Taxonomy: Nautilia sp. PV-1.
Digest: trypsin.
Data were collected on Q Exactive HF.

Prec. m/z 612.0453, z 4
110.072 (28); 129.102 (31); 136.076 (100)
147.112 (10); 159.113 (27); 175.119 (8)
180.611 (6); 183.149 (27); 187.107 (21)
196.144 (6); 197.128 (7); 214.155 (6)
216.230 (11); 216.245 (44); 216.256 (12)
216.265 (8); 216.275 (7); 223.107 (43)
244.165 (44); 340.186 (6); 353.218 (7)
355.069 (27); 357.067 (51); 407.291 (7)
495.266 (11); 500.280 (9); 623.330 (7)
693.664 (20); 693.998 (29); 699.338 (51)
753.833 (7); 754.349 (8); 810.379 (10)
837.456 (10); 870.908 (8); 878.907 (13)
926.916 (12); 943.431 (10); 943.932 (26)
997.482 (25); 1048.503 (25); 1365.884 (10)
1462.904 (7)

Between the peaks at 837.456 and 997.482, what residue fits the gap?
The distance between the peaks is 160.026, which fits the residue mass of cysteine (C) with carbamidomethylation, 160.031.

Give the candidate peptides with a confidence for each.
#1 VSYPIEHIENHEC[Carbamidomethyl]TLQGGHPK 99%

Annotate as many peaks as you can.
136.08,immonium Y
699.34,y18^3
244.17,y2
129.10,y1-H2O
110.07,immonium H
159.11,a2
997.48,y9
1048.50,y18^2
187.11,b2
878.91,y15^2
495.27,y5
810.38,y14^2
147.11,y1
943.43,y16^2
837.46,y8
623.33,y6
753.83,y13^2
340.19,int(PIE)

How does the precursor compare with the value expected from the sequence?
Calculated m/z 612.0458 implies an error of -0.9 ppm.

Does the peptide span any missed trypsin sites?
The peptide contains none.

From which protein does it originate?
Phosphoenolpyruvate carboxykinase (ATP) (pckA, B9L7B9, Nautilia profundicola), residues 316 to 336.